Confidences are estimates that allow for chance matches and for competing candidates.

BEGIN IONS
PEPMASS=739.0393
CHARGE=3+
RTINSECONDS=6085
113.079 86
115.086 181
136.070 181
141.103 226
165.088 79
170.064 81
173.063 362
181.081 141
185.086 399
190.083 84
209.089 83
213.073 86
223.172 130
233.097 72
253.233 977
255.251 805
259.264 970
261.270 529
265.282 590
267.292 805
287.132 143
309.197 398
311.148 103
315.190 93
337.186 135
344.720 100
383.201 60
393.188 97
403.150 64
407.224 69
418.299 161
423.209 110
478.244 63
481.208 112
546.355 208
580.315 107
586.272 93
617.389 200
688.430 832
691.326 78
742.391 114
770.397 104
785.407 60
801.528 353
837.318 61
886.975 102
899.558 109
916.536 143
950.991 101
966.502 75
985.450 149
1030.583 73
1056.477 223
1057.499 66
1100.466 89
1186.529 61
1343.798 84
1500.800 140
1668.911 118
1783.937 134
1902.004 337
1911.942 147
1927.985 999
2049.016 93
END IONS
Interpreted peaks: y2+ +GN 190.083 | y3+ +P 287.132 | y10+ 985.450 | y11+ +A 1056.477 | b1+ +[TMTpro]-L 418.299 | b2+ +Q 546.355 | b3+ +A 617.389 | b4+ +A 688.430 | b5+ +L 801.528 | b6+ +D 916.536 | b7+ +N 1030.583 | b12+ 1500.800 | b14+ +PA 1668.911 | b12-NH3++ 742.391 | b16-NH3+ 1911.942
Sequence: [TMTpro]-LQAALDNEAGGRPAMEPGN
Reliability: 0.99
PTMs: a TMTpro tag on the N-terminus | Elemental formula: C86[13C]7H152N26[15N]2O32S | Calculated monoisotopic mass: 2214.1024 Da | Precursor mass error: -2.8 ppm | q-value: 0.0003 | From protein: Heterogeneous nuclear ribonucleoprotein U (Hnrnpu, A0A8C2MT42) | Taxon: Cricetulus griseus | Specificity: one end was not made by the enzyme | Stretches of unproven order: G10-R12, P13-A14, M15-E16, G18-N19

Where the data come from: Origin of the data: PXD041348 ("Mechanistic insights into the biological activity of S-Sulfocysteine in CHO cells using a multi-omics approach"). Sample species: Cricetulus griseus. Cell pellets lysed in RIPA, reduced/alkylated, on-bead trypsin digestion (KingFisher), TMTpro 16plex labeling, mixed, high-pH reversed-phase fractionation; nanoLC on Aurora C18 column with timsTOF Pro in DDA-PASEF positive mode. Sample details: run type: fraction series; strain: CHO-K1 GS; material: cells; extract: tryptic peptides, high pH reversed-phase fraction; fraction: fraction 2. The digesting enzyme was trypsin. The instrument was timsTOF Pro.